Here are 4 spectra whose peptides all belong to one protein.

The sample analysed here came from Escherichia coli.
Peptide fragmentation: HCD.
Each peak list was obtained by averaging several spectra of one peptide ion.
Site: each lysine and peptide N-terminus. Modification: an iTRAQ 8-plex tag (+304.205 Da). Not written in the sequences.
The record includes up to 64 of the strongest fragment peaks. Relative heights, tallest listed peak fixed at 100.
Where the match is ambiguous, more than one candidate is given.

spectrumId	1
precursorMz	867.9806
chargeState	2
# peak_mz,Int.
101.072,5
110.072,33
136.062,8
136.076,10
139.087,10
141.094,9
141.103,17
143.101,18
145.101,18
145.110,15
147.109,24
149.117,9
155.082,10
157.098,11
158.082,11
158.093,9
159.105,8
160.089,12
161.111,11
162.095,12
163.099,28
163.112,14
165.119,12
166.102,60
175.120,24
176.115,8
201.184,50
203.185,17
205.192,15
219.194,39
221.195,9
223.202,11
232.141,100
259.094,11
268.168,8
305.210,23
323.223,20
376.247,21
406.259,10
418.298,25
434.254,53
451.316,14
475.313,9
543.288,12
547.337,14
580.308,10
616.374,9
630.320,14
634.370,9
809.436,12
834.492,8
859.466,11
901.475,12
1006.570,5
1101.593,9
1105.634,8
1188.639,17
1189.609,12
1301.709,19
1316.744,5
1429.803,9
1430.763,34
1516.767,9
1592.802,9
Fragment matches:
158.093 → y1-NH3
175.120 → y1
232.141 → y2
305.210 → tag ion
406.259 → a1
434.254 → b1
543.288 → y5
547.337 → b2
630.320 → y6
634.370 → b3
834.492 → b5
859.466 → prec-NH3 2+
901.475 → y9
1006.570 → b7
1101.593 → y11
1105.634 → b8
1188.639 → y12
1301.709 → y13
Suggested sequence: ELSSLTAVSPVDGR (firm, 99%)

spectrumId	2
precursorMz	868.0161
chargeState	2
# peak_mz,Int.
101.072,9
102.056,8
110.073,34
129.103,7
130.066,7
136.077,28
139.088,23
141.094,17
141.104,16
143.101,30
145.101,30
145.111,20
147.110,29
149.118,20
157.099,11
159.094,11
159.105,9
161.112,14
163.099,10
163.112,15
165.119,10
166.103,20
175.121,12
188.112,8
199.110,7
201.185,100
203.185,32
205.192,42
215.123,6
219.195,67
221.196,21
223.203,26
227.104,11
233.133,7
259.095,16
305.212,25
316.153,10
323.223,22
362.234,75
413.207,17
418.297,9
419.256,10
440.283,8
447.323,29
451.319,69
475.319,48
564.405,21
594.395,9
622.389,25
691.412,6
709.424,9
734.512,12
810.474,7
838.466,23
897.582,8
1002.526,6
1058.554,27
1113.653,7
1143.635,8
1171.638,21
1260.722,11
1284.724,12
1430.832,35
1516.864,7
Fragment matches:
102.056 → imm(E)
136.077 → imm(Y)
305.212 → tag ion
362.234 → b1
447.323 → a2
451.319 → y1
475.319 → b2
564.405 → y2
594.395 → a3
622.389 → b3
691.412 → b4-H2O
709.424 → b4
734.512 → y4
810.474 → a5
838.466 → b5
897.582 → y5
1058.554 → b7
1113.653 → y7
1143.635 → a8
1171.638 → b8
1260.722 → y8
1284.724 → b9
Suggested sequence: GIFSEYGLLK (firm, 99%)

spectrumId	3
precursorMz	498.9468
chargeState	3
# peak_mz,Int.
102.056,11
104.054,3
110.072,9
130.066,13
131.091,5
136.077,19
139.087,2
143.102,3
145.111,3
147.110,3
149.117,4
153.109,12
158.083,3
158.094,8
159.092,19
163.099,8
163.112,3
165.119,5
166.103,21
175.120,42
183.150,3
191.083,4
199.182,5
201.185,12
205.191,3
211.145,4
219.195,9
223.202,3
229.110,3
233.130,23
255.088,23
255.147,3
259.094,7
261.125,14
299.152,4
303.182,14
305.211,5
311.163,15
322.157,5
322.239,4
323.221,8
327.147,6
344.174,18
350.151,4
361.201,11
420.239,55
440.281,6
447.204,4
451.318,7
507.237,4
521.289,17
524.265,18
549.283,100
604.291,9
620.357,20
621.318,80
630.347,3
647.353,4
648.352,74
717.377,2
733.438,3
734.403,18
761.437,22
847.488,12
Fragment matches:
102.056 → imm(E)
136.077 → imm(Y)
158.094 → y1-NH3
159.092 → imm(W)
175.120 → y1
183.150 → internal LP-CO
211.145 → internal LP
233.130 → internal PY-CO
261.125 → internal PY
305.211 → tag ion
311.163 → y4 2+
322.157 → internal YW-CO
344.174 → y2-NH3
350.151 → internal YW
361.201 → y2
420.239 → b1
447.204 → internal PYW
507.237 → y3-NH3
521.289 → a2
524.265 → y3
549.283 → b2
604.291 → y4-NH3
620.357 → a3
621.318 → y4
630.347 → b3-H2O
648.352 → b3
717.377 → y5-NH3
733.438 → a4
734.403 → y5
761.437 → b4
847.488 → y6
Suggested sequence: DEVILPYWR (firm, 99%)

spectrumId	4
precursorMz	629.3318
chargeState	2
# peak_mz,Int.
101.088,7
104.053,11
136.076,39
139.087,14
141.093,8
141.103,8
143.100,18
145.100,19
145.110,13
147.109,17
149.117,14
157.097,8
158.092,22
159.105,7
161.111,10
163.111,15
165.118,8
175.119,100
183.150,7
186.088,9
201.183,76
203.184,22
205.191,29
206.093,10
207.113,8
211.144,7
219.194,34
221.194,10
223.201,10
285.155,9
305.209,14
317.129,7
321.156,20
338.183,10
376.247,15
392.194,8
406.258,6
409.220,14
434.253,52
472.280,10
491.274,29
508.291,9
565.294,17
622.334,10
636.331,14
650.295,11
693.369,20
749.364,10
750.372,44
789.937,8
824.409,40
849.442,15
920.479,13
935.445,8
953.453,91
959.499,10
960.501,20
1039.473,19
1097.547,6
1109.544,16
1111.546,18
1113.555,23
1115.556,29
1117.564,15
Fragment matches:
104.053 → imm(M)
136.076 → imm(Y)
158.092 → y1-NH3
175.119 → y1
186.088 → internal AN
285.155 → internal ANV
305.209 → tag ion
317.129 → internal MAN
321.156 → y2-NH3
338.183 → y2
392.194 → y3-NH3
406.258 → a1
409.220 → y3
434.253 → b1
508.291 → y4
565.294 → b2
622.334 → y5
636.331 → b3
693.369 → y6
750.372 → b4
824.409 → y7
849.442 → b5
920.479 → b6
Suggested sequence: EMANVAYR (firm, 99%)

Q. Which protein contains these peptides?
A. Adenylosuccinate lyase (purB, P0AB89).

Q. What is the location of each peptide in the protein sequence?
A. ELSSLTAVSPVDGR (2-15), GIFSEYGLLK (25-34), DEVILPYWR (140-148), EMANVAYR (183-190).

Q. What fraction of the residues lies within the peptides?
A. 41 of 456 residues (9%).